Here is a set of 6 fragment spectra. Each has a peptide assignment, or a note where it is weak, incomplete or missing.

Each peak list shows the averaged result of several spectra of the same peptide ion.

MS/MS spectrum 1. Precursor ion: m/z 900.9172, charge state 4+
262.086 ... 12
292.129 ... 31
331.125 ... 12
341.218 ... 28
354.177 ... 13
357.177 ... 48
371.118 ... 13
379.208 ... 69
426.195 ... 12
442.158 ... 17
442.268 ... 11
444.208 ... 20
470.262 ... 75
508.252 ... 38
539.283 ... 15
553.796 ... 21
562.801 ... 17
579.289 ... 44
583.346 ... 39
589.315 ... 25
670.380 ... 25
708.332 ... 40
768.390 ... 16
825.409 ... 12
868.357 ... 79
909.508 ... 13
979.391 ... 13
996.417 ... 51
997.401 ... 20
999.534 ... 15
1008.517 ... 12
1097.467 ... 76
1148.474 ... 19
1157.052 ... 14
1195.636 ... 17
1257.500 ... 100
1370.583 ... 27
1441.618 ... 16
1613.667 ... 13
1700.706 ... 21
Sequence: IINEISPAAN[Deamidated]TALEGLYQ[Deamidated]SGDALC[Carbamidomethyl]TQC[Carbamidomethyl]EAEGFR (confidence 98%)
Formula: C152H238N40O57S2 | Matched intensity: 75% | Bond coverage: 17 of 32
Fragment assignments: {"262.086": "internal-C[Carbamidomethyl]T", "331.125": "internal-SGDA", "341.218": "b3+", "357.177": "internal-INE", "379.208": "y3+", "442.268": "a4+", "444.208": "internal-NEIS", "470.262": "b4+", "508.252": "y4+", "579.289": "y5+", "583.346": "b5+", "670.380": "b6+", "708.332": "y6+", "868.357": "y7+", "909.508": "b9+", "979.391": "y8-NH3+", "996.417": "y8+", "1097.467": "y9+", "1257.500": "y10+", "1370.583": "y11+", "1441.618": "y12+", "1613.667": "y14+", "1700.706": "y15+"}

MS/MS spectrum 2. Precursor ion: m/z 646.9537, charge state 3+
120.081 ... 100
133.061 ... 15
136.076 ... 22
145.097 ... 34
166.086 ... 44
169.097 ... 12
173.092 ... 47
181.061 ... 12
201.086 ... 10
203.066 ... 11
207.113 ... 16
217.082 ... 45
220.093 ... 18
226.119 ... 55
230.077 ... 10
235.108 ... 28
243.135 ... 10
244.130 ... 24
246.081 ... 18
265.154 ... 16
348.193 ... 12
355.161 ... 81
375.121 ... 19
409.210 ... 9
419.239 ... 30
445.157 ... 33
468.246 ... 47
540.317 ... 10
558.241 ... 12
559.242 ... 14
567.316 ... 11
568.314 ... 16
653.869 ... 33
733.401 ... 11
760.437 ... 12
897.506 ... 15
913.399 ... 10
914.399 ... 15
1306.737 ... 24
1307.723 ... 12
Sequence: IFFADVMDEEDAFFDK (confidence 60%); alternatively other (confidence 40%)
Fragment assignments: {"120.081": "imm. F", "244.130": "y2-H2O+", "409.210": "y3+", "558.241": "y9++", "913.399": "y15++"}

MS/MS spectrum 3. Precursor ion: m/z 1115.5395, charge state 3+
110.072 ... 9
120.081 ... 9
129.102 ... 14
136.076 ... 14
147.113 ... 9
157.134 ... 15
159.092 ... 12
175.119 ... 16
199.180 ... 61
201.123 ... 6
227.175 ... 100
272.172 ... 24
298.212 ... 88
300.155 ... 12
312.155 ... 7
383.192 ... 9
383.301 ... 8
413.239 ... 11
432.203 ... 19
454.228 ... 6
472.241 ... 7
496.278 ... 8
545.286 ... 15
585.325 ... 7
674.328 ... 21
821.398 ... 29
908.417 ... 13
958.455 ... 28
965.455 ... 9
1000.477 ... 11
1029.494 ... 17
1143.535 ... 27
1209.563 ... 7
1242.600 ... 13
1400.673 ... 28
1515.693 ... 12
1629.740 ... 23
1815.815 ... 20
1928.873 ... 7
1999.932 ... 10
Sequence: ILAIDTATEAC[Carbamidomethyl]SVALWNDGTVNAHFELC[Carbamidomethyl]PR (confidence 99%)
Formula: C145H226N40O47S2 | Matched intensity: 83% | Bond coverage: 17 of 29
Fragment assignments: {"110.072": "imm. H", "120.081": "imm. F", "159.092": "imm. W", "175.119": "y1+", "199.180": "a2+", "201.123": "internal-TV", "227.175": "b2+", "272.172": "y2+", "298.212": "b3+", "300.155": "internal-AID", "413.239": "internal-LAID", "432.203": "y3+", "545.286": "y4+", "674.328": "y5+", "821.398": "y6+", "908.417": "y15++", "958.455": "y7+", "1000.477": "y17++", "1029.494": "y8+", "1143.535": "y9+", "1242.600": "y10+", "1400.673": "y12+", "1515.693": "y13+", "1629.740": "y14+", "1815.815": "y15+", "1999.932": "y17+"}

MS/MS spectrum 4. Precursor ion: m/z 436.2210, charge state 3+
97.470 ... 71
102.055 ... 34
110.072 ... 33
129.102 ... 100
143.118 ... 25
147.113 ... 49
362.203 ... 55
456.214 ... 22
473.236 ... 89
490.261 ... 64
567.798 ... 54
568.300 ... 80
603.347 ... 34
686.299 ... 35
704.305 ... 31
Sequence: KEESETLQSQK (confidence 90%)
Formula: C53H91N15O23 | Matched intensity: 66% | Bond coverage: 4 of 10
Fragment assignments: {"102.055": "imm. E", "129.102": "y1-H2O+", "147.113": "y1+", "362.203": "y3+", "456.214": "b4-H2O+", "473.236": "b8++", "490.261": "y4+", "603.347": "y5+", "686.299": "b6-H2O+", "704.305": "b6+"}

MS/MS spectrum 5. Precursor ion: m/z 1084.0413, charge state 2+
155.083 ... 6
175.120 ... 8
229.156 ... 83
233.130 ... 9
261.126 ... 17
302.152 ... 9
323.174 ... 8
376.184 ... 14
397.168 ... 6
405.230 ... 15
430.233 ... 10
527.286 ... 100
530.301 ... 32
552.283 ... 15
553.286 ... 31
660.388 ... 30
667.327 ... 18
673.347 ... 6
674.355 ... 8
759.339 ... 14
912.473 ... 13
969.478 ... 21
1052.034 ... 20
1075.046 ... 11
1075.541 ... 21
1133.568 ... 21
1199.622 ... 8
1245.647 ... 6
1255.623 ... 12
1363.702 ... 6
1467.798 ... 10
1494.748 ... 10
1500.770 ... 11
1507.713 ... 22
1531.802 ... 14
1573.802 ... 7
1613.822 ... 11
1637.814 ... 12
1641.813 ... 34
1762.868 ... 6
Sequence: IRFKDHDFAAIADFDMVR (confidence 90%)
Formula: C98H147N27O27S | Matched intensity: 23% | Bond coverage: 5 of 17
Fragment assignments: {"175.120": "y1+", "405.230": "y3+", "660.388": "b5+", "667.327": "y5+", "912.473": "b7+", "1075.046": "precursor-H2O++", "1075.541": "precursor-NH3++", "1255.623": "y11+", "1500.770": "b13+", "1507.713": "y13+", "1762.868": "b15+"}

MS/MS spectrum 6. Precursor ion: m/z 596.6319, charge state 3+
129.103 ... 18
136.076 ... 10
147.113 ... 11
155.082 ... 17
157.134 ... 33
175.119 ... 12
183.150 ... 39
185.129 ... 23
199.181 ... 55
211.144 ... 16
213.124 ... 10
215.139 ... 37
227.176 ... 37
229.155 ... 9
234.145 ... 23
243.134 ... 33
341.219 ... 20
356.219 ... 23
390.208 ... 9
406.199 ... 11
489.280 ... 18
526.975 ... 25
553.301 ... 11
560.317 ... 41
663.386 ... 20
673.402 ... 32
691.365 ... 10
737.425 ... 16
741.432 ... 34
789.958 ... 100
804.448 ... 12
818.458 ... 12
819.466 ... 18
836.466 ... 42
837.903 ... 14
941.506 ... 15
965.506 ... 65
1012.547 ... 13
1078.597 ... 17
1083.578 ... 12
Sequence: IAEDEFAAHLNTLESK (confidence 99%)
Formula: C78H122N20O28 | Matched intensity: 19% | Bond coverage: 9 of 15
Fragment assignments: {"129.103": "y1-H2O+", "147.113": "y1+", "157.134": "a2+", "185.129": "b2+", "234.145": "y2+", "691.365": "y6+", "804.448": "y7+", "837.903": "y15++", "941.506": "y8+", "1012.547": "y9+", "1083.578": "y10+"}

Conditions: Sample source (organism): Escherichia coli. Acquired with HCD fragmentation.